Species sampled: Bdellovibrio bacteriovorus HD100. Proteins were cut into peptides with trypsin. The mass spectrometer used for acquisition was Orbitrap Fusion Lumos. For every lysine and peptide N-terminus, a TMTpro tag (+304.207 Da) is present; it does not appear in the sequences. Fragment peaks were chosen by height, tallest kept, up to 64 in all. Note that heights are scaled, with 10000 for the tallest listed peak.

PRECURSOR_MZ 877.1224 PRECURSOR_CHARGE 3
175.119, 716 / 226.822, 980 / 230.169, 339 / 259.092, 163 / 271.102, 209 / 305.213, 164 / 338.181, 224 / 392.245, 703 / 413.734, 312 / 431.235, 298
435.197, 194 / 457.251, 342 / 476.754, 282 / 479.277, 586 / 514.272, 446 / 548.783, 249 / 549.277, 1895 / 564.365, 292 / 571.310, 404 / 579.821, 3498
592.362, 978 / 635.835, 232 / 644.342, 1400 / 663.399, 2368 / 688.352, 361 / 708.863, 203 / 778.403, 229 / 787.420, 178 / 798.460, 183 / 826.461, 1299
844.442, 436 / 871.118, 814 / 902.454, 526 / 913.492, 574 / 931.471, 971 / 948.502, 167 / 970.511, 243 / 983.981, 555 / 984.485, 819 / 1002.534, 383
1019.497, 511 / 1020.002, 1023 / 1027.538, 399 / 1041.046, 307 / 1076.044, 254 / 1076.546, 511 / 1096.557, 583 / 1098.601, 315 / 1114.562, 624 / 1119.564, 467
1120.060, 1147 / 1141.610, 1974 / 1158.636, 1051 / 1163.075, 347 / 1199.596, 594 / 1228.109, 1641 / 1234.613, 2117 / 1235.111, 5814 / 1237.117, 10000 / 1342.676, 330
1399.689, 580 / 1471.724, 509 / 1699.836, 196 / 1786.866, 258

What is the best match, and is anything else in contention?
SSLAYSGGSVEEPLSGVRPNYR
Confidence in the match: 99%
Runners-up: nothing close

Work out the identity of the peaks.
y1 (175.119), int(EE) (259.092), intact tag (305.213), y2 (338.181), b1 (392.245), y7++ (431.235), y3-NH3 (435.197), b2 (479.277), y4 (549.277), a3 (564.365), y10-NH3++ (571.310), y10++ (579.821), b3 (592.362), y11-NH3++ (635.835), y11++ (644.342), b4 (663.399), y5-NH3 (688.352), y12++ (708.863), y6-NH3 (787.420), b5 (826.461), y7-NH3 (844.442), precursor-H2O+++ (871.118), y17++ (902.454), b6 (913.492), y8-NH3 (931.471), y8 (948.502), b7 (970.511), y18++ (983.981), y18++ M+1 (984.485), y19++ (1019.497), y19++ M+1 (1020.002), b8 (1027.538), b18++ (1041.046), y20++ (1076.044), y20++ M+1 (1076.546), b9-H2O (1096.557), b9 (1114.562), y21++ (1119.564), y21++ M+1 (1120.060), y10-NH3 (1141.610), y10 (1158.636), b11 (1342.676), y12-NH3 (1399.689), b12 (1471.724), y16-NH3 (1699.836), y17-NH3 (1786.866)